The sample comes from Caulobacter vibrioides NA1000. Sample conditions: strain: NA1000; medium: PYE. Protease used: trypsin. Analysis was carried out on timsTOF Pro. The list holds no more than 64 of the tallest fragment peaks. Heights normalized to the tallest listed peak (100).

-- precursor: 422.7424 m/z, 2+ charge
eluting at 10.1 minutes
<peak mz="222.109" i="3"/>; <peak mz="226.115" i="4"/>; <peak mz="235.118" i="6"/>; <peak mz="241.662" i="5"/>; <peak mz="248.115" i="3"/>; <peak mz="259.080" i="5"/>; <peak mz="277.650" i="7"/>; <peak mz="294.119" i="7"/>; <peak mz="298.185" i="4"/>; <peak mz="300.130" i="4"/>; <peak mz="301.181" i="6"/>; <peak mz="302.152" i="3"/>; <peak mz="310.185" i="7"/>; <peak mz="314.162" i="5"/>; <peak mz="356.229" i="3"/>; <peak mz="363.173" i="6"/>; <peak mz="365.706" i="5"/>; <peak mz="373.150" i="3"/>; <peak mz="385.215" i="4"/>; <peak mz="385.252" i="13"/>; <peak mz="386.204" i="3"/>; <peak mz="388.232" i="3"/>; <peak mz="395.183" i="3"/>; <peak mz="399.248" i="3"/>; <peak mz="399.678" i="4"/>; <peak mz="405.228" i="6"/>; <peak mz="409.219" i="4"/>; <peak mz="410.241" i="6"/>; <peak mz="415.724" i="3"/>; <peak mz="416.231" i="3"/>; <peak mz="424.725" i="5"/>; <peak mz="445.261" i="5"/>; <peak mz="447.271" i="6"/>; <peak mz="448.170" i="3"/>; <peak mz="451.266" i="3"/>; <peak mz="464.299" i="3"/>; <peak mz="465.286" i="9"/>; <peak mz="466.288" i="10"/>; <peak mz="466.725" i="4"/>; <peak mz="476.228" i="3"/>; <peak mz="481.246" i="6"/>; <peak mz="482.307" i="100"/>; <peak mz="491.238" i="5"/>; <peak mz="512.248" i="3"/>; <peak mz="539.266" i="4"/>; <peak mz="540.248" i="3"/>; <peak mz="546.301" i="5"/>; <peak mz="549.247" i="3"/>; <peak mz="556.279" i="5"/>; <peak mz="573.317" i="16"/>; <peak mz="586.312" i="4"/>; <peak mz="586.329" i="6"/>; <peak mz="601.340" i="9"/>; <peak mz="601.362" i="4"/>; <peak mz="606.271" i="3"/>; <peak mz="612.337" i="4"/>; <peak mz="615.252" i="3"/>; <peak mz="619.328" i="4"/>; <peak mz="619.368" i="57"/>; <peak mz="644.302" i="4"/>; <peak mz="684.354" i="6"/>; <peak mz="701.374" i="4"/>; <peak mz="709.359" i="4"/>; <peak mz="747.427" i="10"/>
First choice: PQHPPLR
Conf.: 90%
Modifications: none | Elemental formula: C38H61N13O9 | Calculated monoisotopic mass: 843.4715 Da | Precursor mass error: -1.5 ppm | Matched intensity: 50% | Bond coverage: 4 of 6 | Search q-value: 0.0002 | Protein: Prolyl 4-hydroxylase, alpha subunit (CCNA_02912, A0A0H3CBT9) | Order not shown by the fragments: P5-R7
Fragment assignments:
482.307: y4
619.368: y5
385.252: y3
747.427: y6
465.286: y4-NH3
310.185: y5 2+
363.173: b3
235.118: int. HP
365.706: y6-NH3 2+
241.662: y4 2+
539.266: b5-H2O
226.115: b2
540.248: b5-NH3
222.109: b4-NH3 2+